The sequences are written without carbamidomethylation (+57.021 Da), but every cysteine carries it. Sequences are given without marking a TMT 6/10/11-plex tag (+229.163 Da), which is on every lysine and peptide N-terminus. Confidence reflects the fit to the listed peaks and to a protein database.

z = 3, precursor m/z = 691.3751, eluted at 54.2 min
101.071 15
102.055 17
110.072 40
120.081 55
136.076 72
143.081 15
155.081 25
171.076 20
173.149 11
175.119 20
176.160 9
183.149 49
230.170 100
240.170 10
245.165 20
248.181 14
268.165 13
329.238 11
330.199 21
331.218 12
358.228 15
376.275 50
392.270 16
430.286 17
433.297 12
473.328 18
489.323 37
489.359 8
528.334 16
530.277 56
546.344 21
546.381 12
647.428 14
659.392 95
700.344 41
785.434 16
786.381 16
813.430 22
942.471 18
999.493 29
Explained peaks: {"376.275": "y1 +K", "489.323": "y2 +P[+15.9949]", "245.165": "y2^2", "546.344": "y3 +G", "659.392": "y4 +P[+15.9949]", "330.199": "y4^2", "358.228": "b1 +Q", "530.277": "b3 +GD", "700.344": "b5 +P[+15.9949]G", "813.430": "b6 +I", "942.471": "b7 +E", "999.493": "b8 +G", "528.334": "y3-H2O", "785.434": "a6", "143.081": "int P[+15.9949]G-CO", "155.081": "int GP", "171.076": "int P[+15.9949]G", "268.165": "int GPI", "101.071": "immonium Q", "102.055": "immonium E", "120.081": "immonium F", "230.170": "tag ion"}
Top candidate: QGDP[+15.9949]GIEGPIGFP[+15.9949]GP[+15.9949]K
Estimated probability: 0.75
Competing matches: none
Measured neutral mass: 2071.103 Da

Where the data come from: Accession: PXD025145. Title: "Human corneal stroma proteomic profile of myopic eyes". organism=Homo sapiens. Cross-sectional case-control study comparing the corneal stroma proteome of eyes with low versus high myopia, using lenticules removed during small incision lenticule extraction surgery. Nine eyes per group were pooled into three mixtures per group, labelled with TMT and analysed together in one multiplex split into fractions; key proteins were validated by PRM. Experimental condition: run type: fraction series; material: corneal stroma tissue (surgical lenticule); clinical group: myopia; tmt channels: low myopia (3 pools) and high myopia (3 pools); fraction: fraction 8. The sample was digested using trypsin. MS instrument: Q Exactive | fragmentation: HCD.